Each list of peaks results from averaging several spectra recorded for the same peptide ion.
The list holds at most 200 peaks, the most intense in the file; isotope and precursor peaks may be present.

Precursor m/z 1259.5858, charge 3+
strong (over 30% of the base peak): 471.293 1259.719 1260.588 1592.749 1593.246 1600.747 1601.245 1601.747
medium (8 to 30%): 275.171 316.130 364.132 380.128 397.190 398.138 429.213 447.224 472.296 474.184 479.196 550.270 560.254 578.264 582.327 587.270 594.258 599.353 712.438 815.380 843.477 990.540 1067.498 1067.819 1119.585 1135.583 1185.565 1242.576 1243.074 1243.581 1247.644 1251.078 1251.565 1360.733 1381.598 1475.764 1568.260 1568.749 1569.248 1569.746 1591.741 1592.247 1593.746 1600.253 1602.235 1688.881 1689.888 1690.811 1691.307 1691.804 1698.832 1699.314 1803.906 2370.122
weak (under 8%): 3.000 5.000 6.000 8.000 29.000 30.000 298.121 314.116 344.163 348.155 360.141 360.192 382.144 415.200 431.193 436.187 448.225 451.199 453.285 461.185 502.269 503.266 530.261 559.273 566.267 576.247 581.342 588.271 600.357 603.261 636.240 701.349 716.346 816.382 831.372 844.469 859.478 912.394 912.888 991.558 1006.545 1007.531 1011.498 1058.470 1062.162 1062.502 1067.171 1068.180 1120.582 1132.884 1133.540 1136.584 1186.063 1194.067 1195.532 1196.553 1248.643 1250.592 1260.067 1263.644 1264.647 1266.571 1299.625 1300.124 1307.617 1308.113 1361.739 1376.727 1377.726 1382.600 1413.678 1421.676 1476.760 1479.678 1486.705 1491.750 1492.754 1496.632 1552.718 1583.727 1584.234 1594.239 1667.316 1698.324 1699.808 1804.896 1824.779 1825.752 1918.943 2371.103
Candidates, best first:
1) YSMPVPMM[Oxidation]NIINGGEHADN[Deamidated]NVDIQEFMIQPVGAK, probability 0.55
2) YSMPVPM[Oxidation]MNIINGGEHADN[Deamidated]NVDIQEFMIQPVGAK, probability 0.40
The fragments leave the site open.
Protein: Enolase (eno, P0A6P9)
Residues: 144-177
Organism: Escherichia coli
Marked peaks, assuming the first: 471.293: y(5) | 1601.245: y(29)^2 M+2 | 1600.747: y(29)^2 M+1 | 1601.747: y(29)^2 M+3 | 1593.246: y(29)-17^2 M+3 | 1592.749: y(29)-17^2 M+2 | 364.132: b(3)-18 | 1600.253: y(29)^2 | 599.353: y(6) | 1592.247: y(29)-17^2 M+1 | 275.171: y(3) | 472.296: y(5) M+1 | 1569.248: y(29)-64^2 M+2 | 479.196: b(4) | 1568.749: y(29)-64^2 M+1 | 582.327: y(6)-17 | 990.540: y(9) | 712.438: y(7) | 1247.644: y(11) | 1569.746: y(29)-64^2 M+3 | 560.254: b(5)-18 | 1568.260: y(29)-64^2 | 1360.733: y(12) | 1699.314: y(31)^2 M+2 | 1242.576: y(23)^2 | 1475.764: y(13) | 578.264: b(5) | 316.130: int SMP | 1688.881: y(15) | 1243.581: y(23)^2 M+2 | 1591.741: y(29)-17^2 | 2370.122: y(22) | 550.270: a(5) | 1243.074: y(23)^2 M+1 | 1698.832: y(31)^2 M+1 | 1689.888: y(15) M+1 | 843.477: y(8) | 1185.565: y(22)^2 | 1803.906: y(16) | 1119.585: y(10) | 1476.760: y(13) M+1 | 1699.808: y(31)^2 M+3 | 603.261: int PMM[Oxidation]NI | 1248.643: y(11) M+1 | 1361.739: y(12) M+1 | 2371.103: y(22) M+1 | 461.185: b(4)-18 | 382.144: b(3) | 844.469: y(8) M+1 | 716.346: int PMM[Oxidation]NII | 1698.324: y(31)^2 | 600.357: y(6) M+1 | 991.558: y(9) M+1 | 1918.943: y(17) | 1804.896: y(16) M+1 | 1186.063: y(22)^2 M+1 | 298.121: int SMP-18 | 415.200: int SMPV | 451.199: a(4) | 1120.582: y(10) M+1

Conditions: Species: Escherichia coli. Fragmentation technique: HCD.